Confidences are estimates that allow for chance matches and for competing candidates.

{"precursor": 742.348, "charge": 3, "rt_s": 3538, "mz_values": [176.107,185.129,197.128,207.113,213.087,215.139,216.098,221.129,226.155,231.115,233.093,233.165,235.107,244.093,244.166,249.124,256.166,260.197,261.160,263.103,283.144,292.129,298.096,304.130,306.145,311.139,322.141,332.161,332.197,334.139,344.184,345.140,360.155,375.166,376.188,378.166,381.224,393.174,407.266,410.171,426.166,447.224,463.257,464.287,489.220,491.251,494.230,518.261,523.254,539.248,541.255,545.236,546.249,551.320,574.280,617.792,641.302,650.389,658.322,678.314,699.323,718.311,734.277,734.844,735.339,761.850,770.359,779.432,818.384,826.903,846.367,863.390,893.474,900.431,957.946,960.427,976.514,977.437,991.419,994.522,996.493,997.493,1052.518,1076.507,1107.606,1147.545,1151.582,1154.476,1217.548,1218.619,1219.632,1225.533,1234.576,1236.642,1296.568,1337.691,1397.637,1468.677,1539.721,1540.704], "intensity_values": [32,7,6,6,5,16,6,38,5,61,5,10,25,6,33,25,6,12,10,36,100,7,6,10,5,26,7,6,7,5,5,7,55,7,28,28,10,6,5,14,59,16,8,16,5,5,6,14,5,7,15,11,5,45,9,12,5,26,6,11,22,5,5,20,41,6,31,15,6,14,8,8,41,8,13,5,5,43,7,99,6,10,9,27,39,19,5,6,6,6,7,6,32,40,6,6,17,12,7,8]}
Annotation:
- 283.14: a2
- 426.17: b3
- 977.44: y8
- 735.34: y6
- 244.17: y2
- 1234.58: y11
- 770.36: y14++
- 376.19: int(DFL)
- 1076.51: y9
- 311.14: b2
- 699.32: y12++
- 734.84: y13++
- 1147.55: y10
- 1397.64: y12
- 447.22: int(DFLA)
- 541.26: y4
- 826.90: y15++
- 410.17: int(FDF)
- 957.95: y17++
- 617.79: y11++
- 1468.68: y13
- 678.31: y5
- 304.13: int(AYS-H2O)
- 381.22: y3
- 574.28: y10++
- 900.43: y16++
- 846.37: y7-NH3
- 863.39: y7
- 332.20: int(FLA)
- 322.14: int(AYS)
- 1539.72: y14
- 256.17: int(LAA)
- 1217.55: y11-NH3
- 393.17: int(AAYS)
- 818.38: y15-NH3++
- 761.85: y14-NH3++
- 226.16: y2-H2O
- 306.15: int(AAY)
- 523.25: int(FDFL)
- 718.31: y6-NH3
- 489.22: y8++
Rank 1: YFDFLAAYSAVNQGHC[Carbamidomethyl]HPK, 0.99
Modified residues: carbamidomethylation on C16
Elemental formula: C102H141N27O28S
Intensity explained: 44%
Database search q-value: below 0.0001
Precursor neutral mass: 2224.022 Da
Residues the ladder does not order: Y1-F2, P18-K19
Another precursor seems to contribute: FTEITNEVSGFIK [z=2] - b2 249.12, y2 260.20, b3 378.17, y3 407.27, y4 464.29, b4 491.25, y5 551.32, y6 650.39, y7 779.43, y8 893.47, y9 994.52, y10 1107.61, y11 1236.64, y12 1337.69

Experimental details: The digest was prepared with trypsin. For these spectra the fragmentation method was HCD.